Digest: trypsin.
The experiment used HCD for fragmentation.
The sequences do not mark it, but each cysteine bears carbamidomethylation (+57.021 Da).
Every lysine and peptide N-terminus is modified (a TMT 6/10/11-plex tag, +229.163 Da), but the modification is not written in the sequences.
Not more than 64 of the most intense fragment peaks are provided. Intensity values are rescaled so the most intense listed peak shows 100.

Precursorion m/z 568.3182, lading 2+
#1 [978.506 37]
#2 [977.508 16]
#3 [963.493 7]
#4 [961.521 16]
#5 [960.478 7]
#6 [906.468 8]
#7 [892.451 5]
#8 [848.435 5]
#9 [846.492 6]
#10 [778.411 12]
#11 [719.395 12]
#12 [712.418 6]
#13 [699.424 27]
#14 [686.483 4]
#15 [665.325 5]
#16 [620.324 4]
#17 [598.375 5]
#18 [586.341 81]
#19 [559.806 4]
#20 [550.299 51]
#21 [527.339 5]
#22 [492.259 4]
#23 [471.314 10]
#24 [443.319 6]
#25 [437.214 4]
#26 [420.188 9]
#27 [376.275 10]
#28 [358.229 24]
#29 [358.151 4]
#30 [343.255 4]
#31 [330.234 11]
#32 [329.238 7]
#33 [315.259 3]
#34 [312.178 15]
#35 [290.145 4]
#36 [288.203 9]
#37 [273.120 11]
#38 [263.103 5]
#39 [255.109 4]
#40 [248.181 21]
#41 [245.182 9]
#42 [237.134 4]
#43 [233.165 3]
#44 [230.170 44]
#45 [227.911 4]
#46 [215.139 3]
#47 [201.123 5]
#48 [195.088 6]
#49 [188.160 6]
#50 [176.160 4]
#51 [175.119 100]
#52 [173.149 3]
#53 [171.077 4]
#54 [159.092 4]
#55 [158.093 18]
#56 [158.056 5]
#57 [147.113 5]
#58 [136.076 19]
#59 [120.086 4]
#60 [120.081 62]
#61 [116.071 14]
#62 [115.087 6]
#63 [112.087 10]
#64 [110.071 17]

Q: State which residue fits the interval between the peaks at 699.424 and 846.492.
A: Spacing 147.068 -> phenylalanine (F), residue mass 147.068.

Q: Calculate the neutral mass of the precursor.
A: By the relation M = (m/z − 1.00728) × 2, M is 1134.622 Da.

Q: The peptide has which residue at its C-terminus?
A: Residue: arginine (R).

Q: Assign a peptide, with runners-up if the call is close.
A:
  QLDIFDR (99%)

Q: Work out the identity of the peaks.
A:
y1 175.119
b3 586.341
immonium F 120.081
y4 550.299
intact tag 230.170
b4 699.424
b1 358.229
y1-17 158.093
b6 961.521
y6 778.411
a1 330.234
y2-17 273.120
b2 471.314
immonium R-17 112.087
y3-17 420.188
a2 443.319
b5 846.492
internal FD 263.103
y5 665.325
prec-17^2+ 559.806
y2 290.145
y3 437.214

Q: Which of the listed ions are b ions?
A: b1, b2, b3, b4, b5 and b6.

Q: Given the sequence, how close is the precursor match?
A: Expected m/z 568.3191; deviation -1.6 ppm.

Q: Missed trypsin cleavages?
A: There are none.